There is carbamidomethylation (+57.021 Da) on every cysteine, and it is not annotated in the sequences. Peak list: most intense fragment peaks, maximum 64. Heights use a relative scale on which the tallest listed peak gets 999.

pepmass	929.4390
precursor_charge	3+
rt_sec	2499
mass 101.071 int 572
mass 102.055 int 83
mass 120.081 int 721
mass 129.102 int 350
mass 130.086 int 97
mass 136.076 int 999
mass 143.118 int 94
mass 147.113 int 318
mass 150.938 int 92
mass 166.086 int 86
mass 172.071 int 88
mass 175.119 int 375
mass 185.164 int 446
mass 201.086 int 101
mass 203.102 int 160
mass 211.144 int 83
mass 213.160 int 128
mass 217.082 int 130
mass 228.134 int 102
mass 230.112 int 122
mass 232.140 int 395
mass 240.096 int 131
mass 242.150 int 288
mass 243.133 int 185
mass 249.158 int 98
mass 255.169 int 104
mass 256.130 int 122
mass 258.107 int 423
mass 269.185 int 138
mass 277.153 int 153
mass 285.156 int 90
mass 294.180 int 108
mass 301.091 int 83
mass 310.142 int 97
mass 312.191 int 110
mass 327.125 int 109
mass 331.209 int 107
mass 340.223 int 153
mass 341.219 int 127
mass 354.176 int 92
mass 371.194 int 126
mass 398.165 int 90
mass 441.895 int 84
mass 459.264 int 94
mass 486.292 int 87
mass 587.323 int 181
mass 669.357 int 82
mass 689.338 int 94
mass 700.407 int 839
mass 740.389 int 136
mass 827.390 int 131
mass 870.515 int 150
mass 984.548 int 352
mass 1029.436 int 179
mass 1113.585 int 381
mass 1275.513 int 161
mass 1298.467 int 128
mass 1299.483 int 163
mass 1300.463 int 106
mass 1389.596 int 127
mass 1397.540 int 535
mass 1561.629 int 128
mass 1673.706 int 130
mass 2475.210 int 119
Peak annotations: 175.119: y(1), 232.140: y(2), 331.209: y(3), 459.264: y(4), 587.323: y(5), 700.407: y(6), 870.515: y(8), 984.548: y(9), 1113.585: y(10), 1397.540: b(12), 1673.706: b(14), 213.160: a(2), 285.156: NGI internal, 101.071: imm Q, 102.055: imm E, 136.076: imm Y
Ranked matches:
1. (+42.01)-VVNDDCTHEADVYIENGIIQQVGR | 90%
Calculated mass: 2785.2977 Da
Intensity explained: 42%
Backbone bonds with an ion: 10 of 23
Source protein: Dihydropyrimidinase-related protein 5 (DPYSL5, Q9BPU6)
Organism: Homo sapiens
Residues whose order the peaks leave open: V1-V12, Y13-I14, G17-I18

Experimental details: The sample was prepared from Homo sapiens. Recorded for this sample: run type: fraction series; material: post-mortem brain tissue; clinical group: dementia; fraction: ERLIC fraction 13. The peptides result from digestion with trypsin. MS/MS fragmentation: HCD.